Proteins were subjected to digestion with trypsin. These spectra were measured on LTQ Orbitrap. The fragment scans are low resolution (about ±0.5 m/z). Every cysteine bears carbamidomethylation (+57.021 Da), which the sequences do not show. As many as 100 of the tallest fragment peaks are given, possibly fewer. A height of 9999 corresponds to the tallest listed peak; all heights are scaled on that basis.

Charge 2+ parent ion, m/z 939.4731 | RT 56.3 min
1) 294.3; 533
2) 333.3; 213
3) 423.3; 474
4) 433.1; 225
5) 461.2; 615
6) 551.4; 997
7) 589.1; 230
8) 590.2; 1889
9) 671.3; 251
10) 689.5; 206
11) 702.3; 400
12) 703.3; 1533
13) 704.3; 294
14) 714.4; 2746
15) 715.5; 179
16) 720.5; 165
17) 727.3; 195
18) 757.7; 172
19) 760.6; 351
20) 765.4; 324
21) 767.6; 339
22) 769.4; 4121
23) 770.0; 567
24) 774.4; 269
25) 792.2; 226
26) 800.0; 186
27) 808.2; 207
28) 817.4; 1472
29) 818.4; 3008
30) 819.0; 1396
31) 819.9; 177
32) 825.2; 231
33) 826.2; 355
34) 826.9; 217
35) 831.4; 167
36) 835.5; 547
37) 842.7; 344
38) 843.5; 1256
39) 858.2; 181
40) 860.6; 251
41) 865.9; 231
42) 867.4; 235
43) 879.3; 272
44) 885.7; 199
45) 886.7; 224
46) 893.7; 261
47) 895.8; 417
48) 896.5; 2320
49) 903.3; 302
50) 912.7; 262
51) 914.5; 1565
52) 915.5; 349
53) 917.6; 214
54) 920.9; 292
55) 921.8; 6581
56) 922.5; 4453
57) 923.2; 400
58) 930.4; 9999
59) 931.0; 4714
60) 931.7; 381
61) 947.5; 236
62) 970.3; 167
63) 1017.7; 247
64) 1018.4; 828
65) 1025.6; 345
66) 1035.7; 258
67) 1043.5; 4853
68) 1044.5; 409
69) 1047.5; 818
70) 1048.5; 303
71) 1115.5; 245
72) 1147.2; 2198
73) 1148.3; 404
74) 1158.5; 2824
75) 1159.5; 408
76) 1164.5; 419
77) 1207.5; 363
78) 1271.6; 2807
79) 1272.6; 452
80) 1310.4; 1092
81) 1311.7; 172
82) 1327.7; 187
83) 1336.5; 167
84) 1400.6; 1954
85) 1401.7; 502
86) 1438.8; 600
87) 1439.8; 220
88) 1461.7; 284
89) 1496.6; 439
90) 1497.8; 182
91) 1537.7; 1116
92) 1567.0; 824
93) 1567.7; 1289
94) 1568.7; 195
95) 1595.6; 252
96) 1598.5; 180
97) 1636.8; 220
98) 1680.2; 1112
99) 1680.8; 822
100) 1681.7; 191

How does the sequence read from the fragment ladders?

The precursor appears at m/z 939.4731 with charge 2+; its neutral mass is 1876.932 Da.

y series, read from the C-terminus, beginning at water plus a proton (19.018):
y2 294.3: +275.3 = a gap that fits C(+57.02) + D, or F + K/Q, or K/Q + M(+15.99) (order open)
y3 423.3: +129.0 = E
y4 551.4: +128.1 = K/Q
y5 714.4: +163.0 = Y
y6 843.5: +129.1 = E
y7 914.5: +71.0 = A
y8 1043.5: +129.0 = E
y9 1158.5: +115.0 = D
y10 1271.6: +113.1 = L/I
y11 1400.6: +129.0 = E
y12 1537.7: +137.1 = H
y13 1636.8: +99.1 = V
End of the y ladder to MH+: 241.1 = a gap that fits K/Q + L/I (order open)

Series: b; read from: N-terminus; start: a proton (1.007):
b? 835.5: +834.5 = a gap of unknown composition
b? 1164.5: +329.0 = a gap of unknown composition
b? 1327.7: +163.2 = Y

Sequence with mass gaps: <gap 241.1>VHELDEAEY(K/Q)E<gap 275.3>. L is written for L/I.

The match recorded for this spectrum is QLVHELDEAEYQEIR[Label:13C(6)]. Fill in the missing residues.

241.1: QL, 241.143 by calculation
275.3: IR[Label:13C(6)], 275.205 by calculation
Its calculated mass is 1876.926 Da, and the precursor gives 1876.932.

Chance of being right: 99%
Annotated peaks:
| m/z | ion |
|---|---|
| 294.3 | y2 |
| 423.3 | y3 |
| 461.2 | b4-NH3 |
| 551.4 | y4 |
| 590.2 | b5-NH3 |
| 703.3 | b6-NH3 |
| 704.3 | b6-NH3 13C |
| 714.4 | y5 |
| 715.5 | y5 13C |
| 769.4 | y12^2 |
| 817.4 | b7-H2O |
| 818.4 | b7-NH3 |
| 819.0 | y13^2 |
| 835.5 | b7 |
| 843.5 | y6 |
| 896.5 | y7-H2O |
| 914.5 | y7 |
| 915.5 | y7 13C |
| 930.4 | parent-H2O^2 |
| 947.5 | b8-NH3 |
| 1018.4 | b9-NH3 |
| 1025.6 | y8-H2O |
| 1043.5 | y8 |
| 1044.5 | y8 13C |
| 1158.5 | y9 |
| 1159.5 | y9 13C |
| 1164.5 | b10 |
| 1271.6 | y10 |
| 1272.6 | y10 13C |
| 1327.7 | b11 |
| 1400.6 | y11 |
| 1401.7 | y11 13C |
| 1438.8 | b12-NH3 |
| 1439.8 | b12-NH3 13C |
| 1537.7 | y12 |
| 1567.7 | b13-NH3 |
| 1568.7 | b13-NH3 13C |
| 1636.8 | y13 |
| 1680.8 | b14-NH3 |
| 1681.7 | b14-NH3 13C |